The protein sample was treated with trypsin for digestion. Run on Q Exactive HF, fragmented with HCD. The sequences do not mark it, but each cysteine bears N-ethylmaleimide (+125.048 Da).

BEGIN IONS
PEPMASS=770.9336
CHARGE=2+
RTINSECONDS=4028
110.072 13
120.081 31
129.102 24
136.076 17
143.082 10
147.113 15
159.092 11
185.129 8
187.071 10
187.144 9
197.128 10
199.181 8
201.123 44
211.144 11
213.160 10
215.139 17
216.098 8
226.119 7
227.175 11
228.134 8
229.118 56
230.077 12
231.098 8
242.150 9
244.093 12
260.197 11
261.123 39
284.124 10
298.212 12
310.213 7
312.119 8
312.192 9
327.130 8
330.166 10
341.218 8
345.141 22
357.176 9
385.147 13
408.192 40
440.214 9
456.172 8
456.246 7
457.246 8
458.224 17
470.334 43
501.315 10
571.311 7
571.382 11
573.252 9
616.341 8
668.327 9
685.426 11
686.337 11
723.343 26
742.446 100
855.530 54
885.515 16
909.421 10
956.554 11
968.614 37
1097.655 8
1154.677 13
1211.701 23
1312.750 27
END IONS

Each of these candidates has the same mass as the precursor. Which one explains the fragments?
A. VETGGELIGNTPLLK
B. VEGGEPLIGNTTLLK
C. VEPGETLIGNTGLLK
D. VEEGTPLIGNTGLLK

Answer: A, VETGGELIGNTPLLK. Matching the b and y ions to the spectrum gives 16 for A, 4 for B, 4 for C and 4 for D.

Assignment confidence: almost certain, 99%
Matched peaks: y1-H2O (129.10) | y1 (147.11) | int(GE) (187.07) | int(LI-CO) (199.18) | a2 (201.12) | int(PL) (211.14) | int(NT) (216.10) | int(LI) (227.18) | b2 (229.12) | int(ET) (231.10) | int(GGE) (244.09) | y2 (260.20) | int(TPL) (312.19) | b3 (330.17) | int(ETGG) (345.14) | int(GGEL) (357.18) | y4 (470.33) | y5 (571.38) | b6 (573.25) | b7-H2O (668.33) | y6 (685.43) | b7 (686.34) | y7 (742.45) | y8 (855.53) | y9 (968.61) | y10 (1097.66) | y11 (1154.68) | y12 (1211.70) | y13 (1312.75)